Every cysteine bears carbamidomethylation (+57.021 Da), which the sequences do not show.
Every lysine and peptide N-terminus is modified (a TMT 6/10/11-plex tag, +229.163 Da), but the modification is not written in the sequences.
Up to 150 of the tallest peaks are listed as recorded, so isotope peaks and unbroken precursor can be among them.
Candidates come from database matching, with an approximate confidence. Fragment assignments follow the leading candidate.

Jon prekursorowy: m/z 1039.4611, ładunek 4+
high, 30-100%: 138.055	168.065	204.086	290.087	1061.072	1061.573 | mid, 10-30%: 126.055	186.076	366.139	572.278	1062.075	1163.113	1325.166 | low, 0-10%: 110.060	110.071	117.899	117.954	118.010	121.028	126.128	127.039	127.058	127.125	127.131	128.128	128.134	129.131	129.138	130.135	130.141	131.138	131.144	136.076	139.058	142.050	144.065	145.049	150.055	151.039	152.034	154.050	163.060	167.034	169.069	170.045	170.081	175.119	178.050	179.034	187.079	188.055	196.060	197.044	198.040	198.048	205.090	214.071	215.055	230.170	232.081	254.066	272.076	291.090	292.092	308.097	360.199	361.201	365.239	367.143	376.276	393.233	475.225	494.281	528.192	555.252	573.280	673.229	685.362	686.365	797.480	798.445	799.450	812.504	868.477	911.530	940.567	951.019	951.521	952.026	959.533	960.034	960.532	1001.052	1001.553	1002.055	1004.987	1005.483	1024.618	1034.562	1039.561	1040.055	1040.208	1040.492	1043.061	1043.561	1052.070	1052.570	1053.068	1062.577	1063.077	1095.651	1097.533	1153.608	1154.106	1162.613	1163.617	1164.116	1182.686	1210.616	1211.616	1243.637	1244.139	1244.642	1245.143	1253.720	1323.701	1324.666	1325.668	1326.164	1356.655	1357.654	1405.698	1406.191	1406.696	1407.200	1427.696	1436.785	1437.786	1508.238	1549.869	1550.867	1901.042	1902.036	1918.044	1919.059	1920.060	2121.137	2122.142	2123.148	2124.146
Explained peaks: 175.119 (y1 +R) | 360.199 (y3 +QG) | 572.278 (y5 +PD) | 685.362 (y6 +L) | 798.445 (y7 +I) | 911.530 (y8 +L) | 1182.686 (y11 +SAL) | 393.233 (b1 +Y) | 555.252 (y5-17) | 138.055 (HexNAc fragment oxonium) | 144.065 (HexNAc fragment oxonium) | 168.065 (HexNAc-2H2O oxonium) | 186.076 (HexNAc-H2O oxonium) | 204.086 (HexNAc oxonium) | 290.087 (NeuGc-H2O oxonium) | 308.097 (NeuGc oxonium) | 366.139 (HexHexNAc oxonium) | 528.192 (Hex2HexNAc oxonium) | 959.533 (Y0^2) | 1061.072 (Y1^2) | 1162.613 (Y2^2) | 1243.637 (Y3^2) | 1324.666 (Y4^2) | 1405.698 (Y5^2) | 1918.044 (Y0) | 2121.137 (Y1) | 230.170 (whole tag) | 126.128 (reporter ion) | 127.125 (reporter ion) | 127.131 (reporter ion) | 128.128 (reporter ion) | 128.134 (reporter ion) | 129.131 (reporter ion) | 129.138 (reporter ion) | 130.135 (reporter ion) | 130.141 (reporter ion) | 131.138 (reporter ion) | 131.144 (reporter ion) | 139.058 (HexNAc fragment oxonium isotope) | 169.069 (HexNAc-2H2O oxonium isotope) | 187.079 (HexNAc-H2O oxonium isotope) | 205.090 (HexNAc oxonium isotope) | 291.090 (NeuGc-H2O oxonium isotope) | 292.092 (NeuGc-H2O oxonium 2nd isotope) | 361.201 (y3 isotope) | 367.143 (HexHexNAc oxonium isotope) | 573.280 (y5 isotope) | 686.365 (y6 isotope) | 799.450 (y7 isotope) | 960.034 (Y0^2 isotope) | 960.532 (Y0^2 2nd isotope) | 1061.573 (Y1^2 isotope) | 1062.075 (Y1^2 2nd isotope) | 1062.577 (Y1^2 3rd isotope) | 1163.113 (Y2^2 isotope) | 1163.617 (Y2^2 2nd isotope) | 1164.116 (Y2^2 3rd isotope) | 1244.139 (Y3^2 isotope) | 1244.642 (Y3^2 2nd isotope) | 1245.143 (Y3^2 3rd isotope) | 1325.166 (Y4^2 isotope) | 1325.668 (Y4^2 2nd isotope) | 1326.164 (Y4^2 3rd isotope) | 1406.191 (Y5^2 isotope) | 1406.696 (Y5^2 2nd isotope) | 1407.200 (Y5^2 3rd isotope) | 1919.059 (Y0 isotope) | 1920.060 (Y0 2nd isotope) | 2122.142 (Y1 isotope) | 2123.148 (Y1 2nd isotope) | 2124.146 (Y1 3rd isotope)
Candidates:
1. YTGN(HexNAc4Hex5NeuGc2)ASALLILPDQGR: 90%
Modified residues: an N-glycan of composition HexNAc4Hex5NeuGc2 on N4
Share of listed intensity explained: 77%
Cleavages seen: 8 of 15
Source protein: Serine protease inhibitor A3K (Serpina3k, P07759)
Observed mass: 4153.815 Da
Stretches of unproven order: T2-A5, S6-L8, P12-D13, Q14-G15

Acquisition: The sample under study is from Mus musculus. Experimental condition: strain: C57BL/6N; sex: male and female mixed in TMT set. Protease: trypsin. Setup: Orbitrap Exploris 240, HCD.